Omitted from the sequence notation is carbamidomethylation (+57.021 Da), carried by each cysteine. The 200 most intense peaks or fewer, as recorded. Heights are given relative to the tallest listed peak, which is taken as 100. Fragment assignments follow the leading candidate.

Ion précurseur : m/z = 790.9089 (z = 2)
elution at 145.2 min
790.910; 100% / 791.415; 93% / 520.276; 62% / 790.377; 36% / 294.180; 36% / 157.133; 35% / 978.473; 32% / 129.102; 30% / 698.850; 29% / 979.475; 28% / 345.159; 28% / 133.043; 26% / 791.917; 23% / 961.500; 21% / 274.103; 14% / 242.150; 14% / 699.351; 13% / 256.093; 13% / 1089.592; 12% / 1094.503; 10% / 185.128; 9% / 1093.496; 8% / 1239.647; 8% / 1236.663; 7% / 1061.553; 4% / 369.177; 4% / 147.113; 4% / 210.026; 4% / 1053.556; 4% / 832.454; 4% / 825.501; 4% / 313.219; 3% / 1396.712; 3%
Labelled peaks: 147.113 y1, 294.180 y2, 520.276 y4, 832.454 y7, 961.500 y8, 1089.592 y9, 1236.663 y10, 698.850 y11++, 185.128 b2, 345.159 b3, 1061.553 b9, 129.102 y1-H2O, 157.133 a2, 790.910 precursor++, 242.150 internal LQ, 133.043 imm C(cam), 699.351 y11++ 13C, 791.415 precursor++ 13C, 791.917 precursor++ 13C2
Candidate: AICFKEALQPEFK (0.99)
Molecular formula: C73H113N17O20S | Monoisotopic mass: 1579.8069 Da | Mass error: -2.3 ppm | Intensity explained: 76% | Protein match: Serine hydroxymethyltransferase 2 (glyA2, Q88Q27) | Taxon: Pseudomonas putida | Order not fixed by the main ion series: A1-I2, A7-Q9, P10-E11

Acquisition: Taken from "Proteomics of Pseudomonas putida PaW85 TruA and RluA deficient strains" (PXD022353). The material is from Pseudomonas putida KT2440. Recorded for this sample: strain: PaW85 (KT2440 isogenic); material: whole cells; genotype: wild type; medium: M9 glucose + casamino acids; time: mid-log phase. The digest was prepared with trypsin. Tandem mass spectra were obtained on LTQ Orbitrap XL.